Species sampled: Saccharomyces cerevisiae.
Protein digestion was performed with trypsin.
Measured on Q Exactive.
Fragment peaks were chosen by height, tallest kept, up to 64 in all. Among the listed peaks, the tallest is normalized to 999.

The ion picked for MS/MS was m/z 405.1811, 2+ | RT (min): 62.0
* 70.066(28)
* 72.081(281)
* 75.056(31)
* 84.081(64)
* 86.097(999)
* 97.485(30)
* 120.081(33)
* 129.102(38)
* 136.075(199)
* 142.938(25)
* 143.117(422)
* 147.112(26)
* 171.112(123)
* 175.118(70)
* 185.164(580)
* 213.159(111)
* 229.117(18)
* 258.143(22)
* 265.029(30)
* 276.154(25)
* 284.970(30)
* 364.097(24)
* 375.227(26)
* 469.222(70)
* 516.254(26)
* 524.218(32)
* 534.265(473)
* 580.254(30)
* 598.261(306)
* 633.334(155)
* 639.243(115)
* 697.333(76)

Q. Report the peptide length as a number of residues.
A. Residue count: 7.

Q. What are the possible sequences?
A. GIDC[Methylthio]VEK
Chance of being right: 99%

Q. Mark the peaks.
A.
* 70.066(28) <n/a>
* 72.081(281) <imm. V>
* 75.056(31) <n/a>
* 84.081(64) <imm. K-NH3>
* 86.097(999) <imm. L/I>
* 97.485(30) <n/a>
* 120.081(33) <n/a>
* 129.102(38) <y1-H2O>
* 136.075(199) <n/a>
* 142.938(25) <n/a>
* 143.117(422) <a2>
* 147.112(26) <y1>
* 171.112(123) <b2>
* 175.118(70) <n/a>
* 185.164(580) <n/a>
* 213.159(111) <n/a>
* 229.117(18) <ID internal>
* 258.143(22) <a3>
* 265.029(30) <DC[Methylthio] internal>
* 276.154(25) <y2>
* 284.970(30) <n/a>
* 364.097(24) <DC[Methylthio]V internal>
* 375.227(26) <n/a>
* 469.222(70) <n/a>
* 516.254(26) <n/a>
* 524.218(32) <y4>
* 534.265(473) <n/a>
* 580.254(30) <n/a>
* 598.261(306) <n/a>
* 633.334(155) <n/a>
* 639.243(115) <y5>
* 697.333(76) <n/a>

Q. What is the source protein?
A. Mitochondrial intermembrane space import and assembly protein 40 (MIA40, P36046), residues 327 to 333.

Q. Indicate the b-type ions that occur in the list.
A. b2.

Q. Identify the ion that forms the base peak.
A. The peak at m/z 86.097 is imm. L/I: the immonium ion of leucine or isoleucine.